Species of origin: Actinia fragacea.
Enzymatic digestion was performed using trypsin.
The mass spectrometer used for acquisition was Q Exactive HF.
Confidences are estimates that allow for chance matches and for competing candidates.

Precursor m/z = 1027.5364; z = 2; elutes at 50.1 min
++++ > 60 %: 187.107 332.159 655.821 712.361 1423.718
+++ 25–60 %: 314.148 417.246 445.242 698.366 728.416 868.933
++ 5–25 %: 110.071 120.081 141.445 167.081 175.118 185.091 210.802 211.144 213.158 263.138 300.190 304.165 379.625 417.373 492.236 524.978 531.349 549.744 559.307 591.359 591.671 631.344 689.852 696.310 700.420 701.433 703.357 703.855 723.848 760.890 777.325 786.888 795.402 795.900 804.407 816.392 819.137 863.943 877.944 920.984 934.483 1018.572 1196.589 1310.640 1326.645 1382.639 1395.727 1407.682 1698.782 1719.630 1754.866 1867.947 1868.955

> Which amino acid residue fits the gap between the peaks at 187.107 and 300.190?
The gap comes to 113.083. The residue that fits is leucine or isoleucine (L/I), residue mass 113.084.

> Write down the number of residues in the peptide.
Peptide length = 18 residues.

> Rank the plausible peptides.
VILHQHPPC(cam)NNIPSFLPA (99%)

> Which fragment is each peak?
110.071 immonium H, 120.081 immonium F, 167.081 internal PS-H2O, 185.091 internal PS, 187.107 y2, 211.144 internal IP, 213.158 b2, 300.190 y3, 314.148 internal PSF-H2O, 332.159 internal PSF, 445.242 internal IPSF, 591.359 b5, 631.344 y6, 655.821 b11^2, 696.310 internal PPC(cam)NNI, 700.420 a6, 703.357 b12-H2O^2, 703.855 b12-NH3^2, 712.361 b12^2, 723.848 y13-NH3^2, 728.416 b6, 760.890 b13^2, 795.402 b14-H2O^2, 795.900 b14-NH3^2, 804.407 b14^2, 868.933 b15-H2O^2, 877.944 b15^2, 934.483 b16^2, 1196.589 b10, 1310.640 b11, 1326.645 y12, 1395.727 a12, 1423.718 b12, 1754.866 b15, 1867.947 b16, 1868.955 b16+i